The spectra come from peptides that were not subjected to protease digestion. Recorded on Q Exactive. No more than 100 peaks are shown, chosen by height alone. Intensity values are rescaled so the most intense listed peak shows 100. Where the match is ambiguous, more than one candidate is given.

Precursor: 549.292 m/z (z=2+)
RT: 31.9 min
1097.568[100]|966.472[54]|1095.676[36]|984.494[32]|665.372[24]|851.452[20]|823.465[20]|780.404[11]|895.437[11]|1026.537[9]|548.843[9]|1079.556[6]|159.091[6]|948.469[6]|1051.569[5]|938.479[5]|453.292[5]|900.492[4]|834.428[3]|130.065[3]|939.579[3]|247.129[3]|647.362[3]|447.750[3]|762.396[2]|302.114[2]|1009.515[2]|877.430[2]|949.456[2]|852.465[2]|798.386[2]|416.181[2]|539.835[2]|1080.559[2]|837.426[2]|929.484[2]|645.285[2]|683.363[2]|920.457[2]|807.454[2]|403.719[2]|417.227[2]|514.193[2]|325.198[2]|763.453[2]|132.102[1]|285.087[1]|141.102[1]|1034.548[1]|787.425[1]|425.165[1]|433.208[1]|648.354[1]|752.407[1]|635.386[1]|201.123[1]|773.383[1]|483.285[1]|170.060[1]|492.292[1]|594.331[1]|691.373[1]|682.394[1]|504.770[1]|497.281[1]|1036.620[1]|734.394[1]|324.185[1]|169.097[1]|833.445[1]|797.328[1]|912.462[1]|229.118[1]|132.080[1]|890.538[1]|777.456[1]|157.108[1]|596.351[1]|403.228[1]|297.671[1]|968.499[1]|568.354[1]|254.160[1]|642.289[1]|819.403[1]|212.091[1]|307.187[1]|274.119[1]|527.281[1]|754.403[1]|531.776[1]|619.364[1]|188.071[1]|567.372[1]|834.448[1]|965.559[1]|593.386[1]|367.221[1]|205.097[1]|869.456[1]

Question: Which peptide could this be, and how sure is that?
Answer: APRKPDWDL (high, 99%)

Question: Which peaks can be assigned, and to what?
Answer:
132.102: y1
141.102: a2
159.091: W immonium
169.097: b2
229.118: y2-H2O
247.129: y2
307.187: b3-H2O
324.185: b6-H2O^2
325.198: b3
417.227: b7-H2O^2
433.208: y3
453.292: b4
497.281: int. RKPD
504.770: y8-H2O^2
514.193: int. PDWD
594.331: int. PRKPD
645.285: y5
647.362: b6-H2O
665.372: b6
773.383: y6
833.445: b7-H2O
834.428: b7-NH3
834.448: b7-H2O iso1
851.452: b7
912.462: y7-NH3
929.484: y7
938.479: a8
948.469: b8-H2O
949.456: b8-NH3
966.472: b8
1009.515: y8-NH3
1026.537: y8
1097.568: precursor